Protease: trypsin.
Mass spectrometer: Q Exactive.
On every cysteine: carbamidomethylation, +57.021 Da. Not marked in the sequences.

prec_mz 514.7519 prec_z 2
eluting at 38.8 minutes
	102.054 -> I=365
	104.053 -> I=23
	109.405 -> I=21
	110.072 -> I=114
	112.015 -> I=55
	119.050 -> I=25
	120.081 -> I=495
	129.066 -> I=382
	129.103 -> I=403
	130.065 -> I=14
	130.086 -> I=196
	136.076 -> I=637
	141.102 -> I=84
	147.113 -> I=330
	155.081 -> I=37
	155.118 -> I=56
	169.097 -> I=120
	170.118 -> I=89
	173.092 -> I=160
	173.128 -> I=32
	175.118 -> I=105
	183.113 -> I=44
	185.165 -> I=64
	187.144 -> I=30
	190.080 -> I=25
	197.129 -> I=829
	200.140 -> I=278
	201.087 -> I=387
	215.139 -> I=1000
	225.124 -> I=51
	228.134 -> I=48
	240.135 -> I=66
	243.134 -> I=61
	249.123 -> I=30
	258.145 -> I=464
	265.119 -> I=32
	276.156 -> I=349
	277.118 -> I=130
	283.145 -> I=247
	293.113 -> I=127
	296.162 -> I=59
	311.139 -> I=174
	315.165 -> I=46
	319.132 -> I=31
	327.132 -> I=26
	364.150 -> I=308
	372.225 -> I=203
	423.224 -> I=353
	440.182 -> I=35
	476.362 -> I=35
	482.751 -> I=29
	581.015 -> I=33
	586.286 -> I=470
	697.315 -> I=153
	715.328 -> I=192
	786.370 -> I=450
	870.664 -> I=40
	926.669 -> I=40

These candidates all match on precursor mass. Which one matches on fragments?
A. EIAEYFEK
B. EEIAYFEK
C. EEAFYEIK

Option A, EIAEYFEK.

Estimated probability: 99%
Marked peaks:
102.054: a1
120.081: immonium F
129.103: y1-18
130.086: y1-17
136.076: immonium Y
147.113: y1
173.092: internal AE-28
201.087: internal AE
215.139: a2
225.124: b2-18
243.134: b2
249.123: internal FE-28
258.145: y2-18
265.119: internal EY-28
276.156: y2
277.118: internal FE
283.145: internal YF-28
293.113: internal EY
296.162: b3-18
311.139: internal YF
364.150: internal AEY
423.224: y3
440.182: internal EYF
586.286: y4
697.315: y5-18
715.328: y5
786.370: y6